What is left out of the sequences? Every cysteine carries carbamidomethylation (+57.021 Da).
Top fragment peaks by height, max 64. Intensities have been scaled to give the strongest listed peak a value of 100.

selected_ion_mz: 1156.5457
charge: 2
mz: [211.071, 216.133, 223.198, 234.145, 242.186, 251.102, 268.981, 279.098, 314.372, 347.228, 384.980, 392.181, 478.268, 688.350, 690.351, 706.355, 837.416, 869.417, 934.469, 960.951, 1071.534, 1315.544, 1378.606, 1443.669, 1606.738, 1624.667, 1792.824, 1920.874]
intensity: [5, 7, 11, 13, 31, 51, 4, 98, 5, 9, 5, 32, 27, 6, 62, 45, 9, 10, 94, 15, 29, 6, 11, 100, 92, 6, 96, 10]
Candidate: DYIKWYGWEHPFPDMLSK [99%]
PTMs: none
Calculated monoisotopic mass: 2311.0772 Da
Mass error: -0.2 ppm
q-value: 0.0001
Source protein: Putative [LysW]-L-2-aminoadipate/[LysW]-L-glutamate phosphate reductase (argC, A0A060HRX8)
Fragment annotation: y2-H2O (216.133), y2 (234.145), int(IK) (242.186), a2 (251.102), b2 (279.098), y3 (347.228), b3 (392.181), y4 (478.268), b5-H2O (688.350), y6 (690.351), b5 (706.355), y7 (837.416), b6 (869.417), y8 (934.469), y15(2+) (960.951), y9 (1071.534), b10 (1378.606), y12 (1443.669), y13 (1606.738), y14 (1792.824), y15 (1920.874)

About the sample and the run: The sample derives from Nitrososphaera viennensis EN76. Sample details: strain: EN76; material: cells; treatment: copper limitation (TETA chelator); time: 13 days; extract: TRIzol protein extract. The enzyme used for digestion was trypsin. Acquisition was done on Q Exactive Plus. Peaks come from MaxQuant's processed lists, in which most multiply charged fragments are given as 1+.